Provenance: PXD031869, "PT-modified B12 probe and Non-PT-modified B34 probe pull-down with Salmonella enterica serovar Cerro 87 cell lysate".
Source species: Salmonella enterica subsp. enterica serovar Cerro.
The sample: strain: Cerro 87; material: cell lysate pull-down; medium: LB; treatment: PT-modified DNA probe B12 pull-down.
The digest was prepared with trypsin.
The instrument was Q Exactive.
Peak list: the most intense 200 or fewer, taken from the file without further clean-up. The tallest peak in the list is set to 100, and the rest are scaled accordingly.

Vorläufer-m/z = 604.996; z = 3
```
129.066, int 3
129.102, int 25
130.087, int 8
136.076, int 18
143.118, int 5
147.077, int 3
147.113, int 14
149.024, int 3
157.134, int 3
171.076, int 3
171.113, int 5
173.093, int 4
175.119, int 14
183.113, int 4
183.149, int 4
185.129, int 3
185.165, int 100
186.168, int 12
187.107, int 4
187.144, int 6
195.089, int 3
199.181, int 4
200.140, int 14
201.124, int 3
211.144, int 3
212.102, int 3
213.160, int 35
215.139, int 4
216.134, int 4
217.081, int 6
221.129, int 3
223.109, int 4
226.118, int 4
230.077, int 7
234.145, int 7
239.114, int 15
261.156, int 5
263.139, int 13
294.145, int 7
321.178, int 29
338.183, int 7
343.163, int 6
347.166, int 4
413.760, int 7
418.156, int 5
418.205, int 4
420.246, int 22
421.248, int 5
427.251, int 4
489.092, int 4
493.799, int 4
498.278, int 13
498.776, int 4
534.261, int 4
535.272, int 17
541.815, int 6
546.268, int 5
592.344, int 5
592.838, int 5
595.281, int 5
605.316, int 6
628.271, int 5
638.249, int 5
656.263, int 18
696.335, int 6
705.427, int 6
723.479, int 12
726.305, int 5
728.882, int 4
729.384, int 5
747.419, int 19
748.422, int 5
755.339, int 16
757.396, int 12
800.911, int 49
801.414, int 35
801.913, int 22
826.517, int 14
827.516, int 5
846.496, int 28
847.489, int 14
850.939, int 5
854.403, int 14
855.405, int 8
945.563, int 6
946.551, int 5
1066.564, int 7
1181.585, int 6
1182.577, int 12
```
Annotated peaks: no ion series assigned
Likeliest peptide: unidentified
Measured neutral mass: 1811.966 Da